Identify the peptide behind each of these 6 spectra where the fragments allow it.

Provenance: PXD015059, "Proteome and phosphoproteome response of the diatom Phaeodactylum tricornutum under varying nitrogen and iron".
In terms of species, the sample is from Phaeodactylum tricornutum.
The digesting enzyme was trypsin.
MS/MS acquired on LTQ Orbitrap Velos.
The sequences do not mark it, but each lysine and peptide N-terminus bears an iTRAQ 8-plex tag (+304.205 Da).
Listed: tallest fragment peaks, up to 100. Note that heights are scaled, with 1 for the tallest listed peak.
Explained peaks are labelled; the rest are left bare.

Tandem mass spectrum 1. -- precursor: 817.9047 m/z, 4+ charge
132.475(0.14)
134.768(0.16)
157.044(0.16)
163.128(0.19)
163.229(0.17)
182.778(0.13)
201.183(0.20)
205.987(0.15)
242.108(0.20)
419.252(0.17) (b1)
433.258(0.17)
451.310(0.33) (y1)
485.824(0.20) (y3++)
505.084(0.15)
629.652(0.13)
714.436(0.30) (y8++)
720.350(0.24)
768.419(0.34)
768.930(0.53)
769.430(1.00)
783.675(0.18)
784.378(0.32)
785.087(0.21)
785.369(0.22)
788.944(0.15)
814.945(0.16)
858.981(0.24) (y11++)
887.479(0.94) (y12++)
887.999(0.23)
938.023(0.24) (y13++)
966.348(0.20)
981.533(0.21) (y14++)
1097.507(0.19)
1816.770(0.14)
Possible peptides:
1. NLS[Phospho]FSSDGDSTGSDSSEAAVSKK, 0.40
2. NLSFS[Phospho]SDGDSTGSDSSEAAVSKK, 0.20
3. NLSFSS[Phospho]DGDSTGSDSSEAAVSKK, 0.20
4. NLSFSSDGDS[Phospho]TGSDSSEAAVSKK, 0.05
The fragments leave the site open.

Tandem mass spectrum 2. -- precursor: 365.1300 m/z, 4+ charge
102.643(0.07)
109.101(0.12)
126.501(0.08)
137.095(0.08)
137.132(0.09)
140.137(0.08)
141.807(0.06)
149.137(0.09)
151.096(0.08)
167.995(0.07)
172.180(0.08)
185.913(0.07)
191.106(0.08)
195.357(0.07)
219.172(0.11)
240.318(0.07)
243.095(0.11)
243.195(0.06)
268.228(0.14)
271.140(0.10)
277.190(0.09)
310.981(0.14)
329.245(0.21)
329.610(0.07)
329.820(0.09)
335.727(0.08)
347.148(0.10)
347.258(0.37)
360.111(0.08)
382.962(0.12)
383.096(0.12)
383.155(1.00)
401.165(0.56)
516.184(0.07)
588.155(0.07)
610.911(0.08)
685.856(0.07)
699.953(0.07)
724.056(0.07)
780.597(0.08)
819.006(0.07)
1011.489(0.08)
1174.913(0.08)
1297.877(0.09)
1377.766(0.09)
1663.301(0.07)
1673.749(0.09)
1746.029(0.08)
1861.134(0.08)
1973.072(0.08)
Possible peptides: no reliable match

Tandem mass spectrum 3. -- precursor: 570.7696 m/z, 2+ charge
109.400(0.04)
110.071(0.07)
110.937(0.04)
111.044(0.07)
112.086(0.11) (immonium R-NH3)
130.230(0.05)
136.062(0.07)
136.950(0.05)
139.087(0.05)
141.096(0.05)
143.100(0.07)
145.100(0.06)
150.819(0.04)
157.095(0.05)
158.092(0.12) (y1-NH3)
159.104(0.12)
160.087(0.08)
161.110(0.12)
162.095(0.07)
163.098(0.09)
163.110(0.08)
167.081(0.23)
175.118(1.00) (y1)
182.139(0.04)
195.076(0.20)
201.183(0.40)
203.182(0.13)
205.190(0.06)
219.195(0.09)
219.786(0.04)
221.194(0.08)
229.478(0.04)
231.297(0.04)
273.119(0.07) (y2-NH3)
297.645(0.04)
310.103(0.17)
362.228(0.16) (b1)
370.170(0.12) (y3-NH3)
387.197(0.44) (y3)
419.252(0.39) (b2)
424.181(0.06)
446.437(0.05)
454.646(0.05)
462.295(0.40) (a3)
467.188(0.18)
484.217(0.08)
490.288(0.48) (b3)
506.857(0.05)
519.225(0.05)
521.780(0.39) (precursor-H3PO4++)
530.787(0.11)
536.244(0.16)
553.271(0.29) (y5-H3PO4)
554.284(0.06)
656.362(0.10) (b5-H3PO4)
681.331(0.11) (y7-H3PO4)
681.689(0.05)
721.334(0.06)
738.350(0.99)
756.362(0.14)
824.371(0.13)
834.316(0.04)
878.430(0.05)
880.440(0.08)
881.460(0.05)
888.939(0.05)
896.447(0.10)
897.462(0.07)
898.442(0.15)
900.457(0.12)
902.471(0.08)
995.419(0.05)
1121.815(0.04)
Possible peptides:
1. GGAPS[Phospho]PDR, 0.45

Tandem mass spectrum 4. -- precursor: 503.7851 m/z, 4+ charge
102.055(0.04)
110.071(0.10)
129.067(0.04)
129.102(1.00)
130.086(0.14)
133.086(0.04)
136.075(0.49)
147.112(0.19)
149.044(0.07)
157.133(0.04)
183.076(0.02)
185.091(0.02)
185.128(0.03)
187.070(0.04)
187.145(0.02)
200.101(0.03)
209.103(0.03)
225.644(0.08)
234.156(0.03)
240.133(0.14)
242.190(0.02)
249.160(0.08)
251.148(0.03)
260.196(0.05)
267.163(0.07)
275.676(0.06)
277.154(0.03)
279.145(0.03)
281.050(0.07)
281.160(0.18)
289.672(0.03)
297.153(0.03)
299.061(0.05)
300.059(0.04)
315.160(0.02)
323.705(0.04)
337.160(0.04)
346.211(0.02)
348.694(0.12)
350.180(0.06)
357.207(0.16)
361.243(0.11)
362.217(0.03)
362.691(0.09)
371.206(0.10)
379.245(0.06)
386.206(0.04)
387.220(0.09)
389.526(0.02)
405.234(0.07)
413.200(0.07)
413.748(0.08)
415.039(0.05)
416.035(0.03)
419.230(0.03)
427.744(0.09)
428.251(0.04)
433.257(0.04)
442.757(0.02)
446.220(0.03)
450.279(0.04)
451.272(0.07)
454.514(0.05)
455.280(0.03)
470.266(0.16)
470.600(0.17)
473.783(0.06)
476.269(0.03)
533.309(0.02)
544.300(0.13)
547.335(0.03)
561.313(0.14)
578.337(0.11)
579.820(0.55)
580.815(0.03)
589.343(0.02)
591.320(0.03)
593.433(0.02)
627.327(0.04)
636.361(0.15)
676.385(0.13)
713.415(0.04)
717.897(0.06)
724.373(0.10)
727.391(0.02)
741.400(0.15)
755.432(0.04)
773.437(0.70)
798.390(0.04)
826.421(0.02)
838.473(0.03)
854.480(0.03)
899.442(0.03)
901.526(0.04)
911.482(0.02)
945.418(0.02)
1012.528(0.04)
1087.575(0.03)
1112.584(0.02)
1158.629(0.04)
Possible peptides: no confident match

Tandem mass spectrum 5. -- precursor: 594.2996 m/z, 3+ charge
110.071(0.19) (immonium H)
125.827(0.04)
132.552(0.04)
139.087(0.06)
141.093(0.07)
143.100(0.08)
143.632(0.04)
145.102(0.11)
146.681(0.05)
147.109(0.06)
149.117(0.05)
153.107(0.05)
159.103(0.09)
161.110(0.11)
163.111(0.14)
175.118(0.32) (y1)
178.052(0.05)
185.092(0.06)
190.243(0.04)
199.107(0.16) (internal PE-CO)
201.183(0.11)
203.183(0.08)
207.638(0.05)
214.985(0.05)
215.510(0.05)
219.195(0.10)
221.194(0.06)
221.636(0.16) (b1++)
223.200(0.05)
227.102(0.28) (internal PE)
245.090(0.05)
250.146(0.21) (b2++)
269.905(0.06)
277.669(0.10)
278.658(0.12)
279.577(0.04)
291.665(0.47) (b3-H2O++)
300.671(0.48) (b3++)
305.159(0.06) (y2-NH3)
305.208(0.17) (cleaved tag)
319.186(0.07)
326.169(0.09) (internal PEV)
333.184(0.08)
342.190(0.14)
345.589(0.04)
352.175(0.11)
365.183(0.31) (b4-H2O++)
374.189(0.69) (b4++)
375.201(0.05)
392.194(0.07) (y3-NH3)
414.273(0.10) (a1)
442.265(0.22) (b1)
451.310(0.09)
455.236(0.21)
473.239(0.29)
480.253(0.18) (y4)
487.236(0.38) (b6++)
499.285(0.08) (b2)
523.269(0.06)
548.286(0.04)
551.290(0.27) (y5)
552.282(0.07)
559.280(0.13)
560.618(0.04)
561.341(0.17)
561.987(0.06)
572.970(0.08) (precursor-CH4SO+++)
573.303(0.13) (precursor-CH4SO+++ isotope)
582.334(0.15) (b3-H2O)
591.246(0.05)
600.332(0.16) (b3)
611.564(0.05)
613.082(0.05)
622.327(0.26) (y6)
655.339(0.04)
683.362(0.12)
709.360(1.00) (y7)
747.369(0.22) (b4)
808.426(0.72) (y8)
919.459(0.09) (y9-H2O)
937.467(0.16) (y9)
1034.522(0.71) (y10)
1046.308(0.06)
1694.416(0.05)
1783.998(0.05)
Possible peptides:
1. HGTM[Oxidation]PEVSAAASFR, 0.99

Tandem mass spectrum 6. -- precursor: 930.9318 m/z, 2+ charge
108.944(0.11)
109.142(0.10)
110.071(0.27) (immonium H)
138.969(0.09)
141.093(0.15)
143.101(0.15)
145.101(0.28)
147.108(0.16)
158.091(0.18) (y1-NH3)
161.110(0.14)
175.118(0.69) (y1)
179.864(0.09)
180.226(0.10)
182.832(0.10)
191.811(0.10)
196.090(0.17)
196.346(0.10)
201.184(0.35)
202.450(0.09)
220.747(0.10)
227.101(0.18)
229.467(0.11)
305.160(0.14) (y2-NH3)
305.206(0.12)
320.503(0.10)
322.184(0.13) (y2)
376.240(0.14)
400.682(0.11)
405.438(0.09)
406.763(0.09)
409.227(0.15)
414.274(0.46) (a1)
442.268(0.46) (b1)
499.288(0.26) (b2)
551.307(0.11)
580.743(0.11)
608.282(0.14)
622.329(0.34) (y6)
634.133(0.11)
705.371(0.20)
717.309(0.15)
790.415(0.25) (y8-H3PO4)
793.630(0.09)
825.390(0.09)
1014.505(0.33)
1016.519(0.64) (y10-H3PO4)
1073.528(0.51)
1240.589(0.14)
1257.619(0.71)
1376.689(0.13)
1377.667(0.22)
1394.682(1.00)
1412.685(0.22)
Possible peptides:
1. HGTM[Oxidation]PEVS[Phospho]AAASFR, 0.95